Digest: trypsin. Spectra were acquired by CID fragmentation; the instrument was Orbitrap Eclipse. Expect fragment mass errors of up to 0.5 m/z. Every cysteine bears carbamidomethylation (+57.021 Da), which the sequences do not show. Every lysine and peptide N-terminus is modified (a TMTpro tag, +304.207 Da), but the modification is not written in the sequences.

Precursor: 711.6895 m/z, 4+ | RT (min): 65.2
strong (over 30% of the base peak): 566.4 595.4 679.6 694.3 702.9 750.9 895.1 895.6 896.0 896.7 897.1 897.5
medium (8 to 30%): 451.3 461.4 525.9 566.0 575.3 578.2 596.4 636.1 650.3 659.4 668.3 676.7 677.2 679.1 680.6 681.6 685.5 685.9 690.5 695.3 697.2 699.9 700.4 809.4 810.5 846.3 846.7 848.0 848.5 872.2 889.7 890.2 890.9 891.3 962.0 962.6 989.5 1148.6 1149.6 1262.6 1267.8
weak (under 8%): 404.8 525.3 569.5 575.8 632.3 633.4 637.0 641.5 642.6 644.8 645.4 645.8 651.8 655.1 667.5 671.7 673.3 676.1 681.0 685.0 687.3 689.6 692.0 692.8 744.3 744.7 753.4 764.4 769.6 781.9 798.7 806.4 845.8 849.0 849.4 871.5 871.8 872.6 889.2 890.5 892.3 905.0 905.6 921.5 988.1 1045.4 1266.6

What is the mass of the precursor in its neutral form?
Taking the proton mass 1.00728 off the m/z and then multiplying by 4 gives 2842.729 Da.

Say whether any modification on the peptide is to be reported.
No, there is none to report.

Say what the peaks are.
451.3: y1
595.4: y3
809.4: y5
1148.6: y8
848.0: y10²⁺
962.0: y12²⁺
679.6: y13³⁺
461.4: b3²⁺
525.9: b4²⁺
750.9: b12³⁺
596.4: y3 isotope

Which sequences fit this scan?
KAIEVNKPLEVDGSK
Posterior probability: 99%

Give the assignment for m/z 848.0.
m/z 848.0 is identified as y10²⁺, representing the last 10 residues (NKPLEVDGSK), charge 2+.

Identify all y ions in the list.
y1, y3, y5, y8, y10, y12 and y13.

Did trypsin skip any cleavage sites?
1 missed, following K1.